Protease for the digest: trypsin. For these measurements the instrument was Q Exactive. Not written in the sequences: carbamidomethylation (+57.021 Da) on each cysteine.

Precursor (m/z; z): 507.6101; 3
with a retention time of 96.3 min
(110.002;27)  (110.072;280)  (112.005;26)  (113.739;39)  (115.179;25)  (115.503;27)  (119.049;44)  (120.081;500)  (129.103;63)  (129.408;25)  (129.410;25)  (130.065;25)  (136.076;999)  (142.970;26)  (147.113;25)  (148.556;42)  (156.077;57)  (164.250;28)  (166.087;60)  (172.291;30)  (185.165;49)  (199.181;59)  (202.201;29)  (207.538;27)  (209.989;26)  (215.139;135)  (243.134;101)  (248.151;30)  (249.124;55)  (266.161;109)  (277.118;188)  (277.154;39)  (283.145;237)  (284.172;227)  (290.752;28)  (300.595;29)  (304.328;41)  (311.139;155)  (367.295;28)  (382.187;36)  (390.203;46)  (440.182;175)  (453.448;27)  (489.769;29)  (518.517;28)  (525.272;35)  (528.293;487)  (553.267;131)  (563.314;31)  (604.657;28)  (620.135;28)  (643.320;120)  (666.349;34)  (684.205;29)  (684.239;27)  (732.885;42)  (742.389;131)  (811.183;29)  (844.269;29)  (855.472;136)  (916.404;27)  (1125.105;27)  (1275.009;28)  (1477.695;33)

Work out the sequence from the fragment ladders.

Precursor m/z 507.6101 at 3+ works out to 1519.808 Da neutral mass.

y ladder (C-terminus first), start = water + proton (19.018):
y1 147.113: +128.095 = K
y2 284.172: +137.059 = H
y4 528.293: +244.121 = maybe F + P, or L/I + M; order not shown
y5 643.320: +115.027 = D
y6 742.389: +99.069 = V
y7 855.472: +113.083 = L/I
From the end of the y ladder to the whole peptide (MH+): 665.34 = a stretch of undetermined residues

With a proton (1.007) as the starting point, the b ladder from the N-terminus reads:
b2 311.139: +310.132 = maybe F + Y; order not shown
b3 440.182: +129.043 = E
b4 553.267: +113.085 = L/I
b5 666.349: +113.082 = L/I

Combined: <gap 310.132>ELLLVD<gap 244.121>HK. These steps give only the mass of each gap. I and L are not distinguished.

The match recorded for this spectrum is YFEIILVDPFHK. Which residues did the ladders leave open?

310.132 Da is YF, whose residues add up to 310.132.
244.121 Da is PF, whose residues add up to 244.121.
Its calculated mass is 1519.808 Da, and the precursor gives 1519.808.

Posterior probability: 0.99
Annotation:
147.113	y1
284.172	y2
528.293	y4
643.320	y5
742.389	y6
855.472	y7
311.139	b2
440.182	b3
553.267	b4
666.349	b5
129.103	y1-H2O
266.161	y2-H2O
283.145	a2
525.272	a4
215.139	int. EI-CO
243.134	int. EI
249.124	int. FE-CO
277.118	int. FE
382.187	int. PFH
390.203	int. FEI
110.072	imm. H
120.081	imm. F
136.076	imm. Y